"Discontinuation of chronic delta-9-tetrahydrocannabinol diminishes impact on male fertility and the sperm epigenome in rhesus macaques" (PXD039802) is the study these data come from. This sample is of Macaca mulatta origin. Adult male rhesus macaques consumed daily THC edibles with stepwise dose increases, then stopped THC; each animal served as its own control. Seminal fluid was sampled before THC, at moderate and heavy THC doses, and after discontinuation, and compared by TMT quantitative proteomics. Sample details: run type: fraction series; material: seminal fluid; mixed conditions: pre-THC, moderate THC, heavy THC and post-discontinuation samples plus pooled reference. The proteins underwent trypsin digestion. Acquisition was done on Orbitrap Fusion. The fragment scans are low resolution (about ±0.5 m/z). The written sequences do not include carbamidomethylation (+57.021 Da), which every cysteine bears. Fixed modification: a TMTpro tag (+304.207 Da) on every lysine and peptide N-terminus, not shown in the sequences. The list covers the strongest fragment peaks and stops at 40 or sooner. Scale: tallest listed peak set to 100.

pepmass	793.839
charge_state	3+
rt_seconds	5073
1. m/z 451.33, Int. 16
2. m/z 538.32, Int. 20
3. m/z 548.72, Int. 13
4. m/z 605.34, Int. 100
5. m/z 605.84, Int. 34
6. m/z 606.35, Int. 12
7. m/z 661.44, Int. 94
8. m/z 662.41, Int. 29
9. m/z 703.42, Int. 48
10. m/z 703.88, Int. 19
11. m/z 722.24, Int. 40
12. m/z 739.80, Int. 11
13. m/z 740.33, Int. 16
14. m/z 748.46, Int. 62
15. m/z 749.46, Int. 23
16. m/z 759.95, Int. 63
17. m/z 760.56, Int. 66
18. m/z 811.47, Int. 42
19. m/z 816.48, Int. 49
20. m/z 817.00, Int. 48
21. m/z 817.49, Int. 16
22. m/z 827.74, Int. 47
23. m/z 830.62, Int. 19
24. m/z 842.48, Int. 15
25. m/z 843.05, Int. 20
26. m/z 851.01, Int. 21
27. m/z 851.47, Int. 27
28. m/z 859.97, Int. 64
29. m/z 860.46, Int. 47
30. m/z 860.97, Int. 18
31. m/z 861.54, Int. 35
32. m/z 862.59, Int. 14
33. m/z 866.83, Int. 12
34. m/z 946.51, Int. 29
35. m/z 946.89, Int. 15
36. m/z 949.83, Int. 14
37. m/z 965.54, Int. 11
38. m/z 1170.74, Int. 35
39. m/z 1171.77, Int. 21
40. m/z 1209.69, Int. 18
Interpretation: KEETIPVIISPLK - confident, 99%
PTMs: only the fixed ones; Chemical formula: C92[13C]21H194N18[15N]6O29; Monoisotopic mass: 2378.4970 Da; Explained intensity: 51%; Cleavages seen: 7 of 12; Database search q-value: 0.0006; Order not fixed by the main ion series: K1-T4, P6-V7, P11-L12
Fragment assignments: b5++ at 605.34 | y3 at 661.44 | b10++ at 859.97 | b8++ at 759.95 | y4 at 748.46 | b9++ at 816.48 | b7++ at 703.42 | y8 at 1170.74 | y3 iso1 at 662.41 | y4 iso1 at 749.46 | y8 iso1 at 1171.77 | b10-H2O++ at 851.01 | b5 at 1209.69 | y1 at 451.33 | b4++ at 548.72 | b12++ at 965.54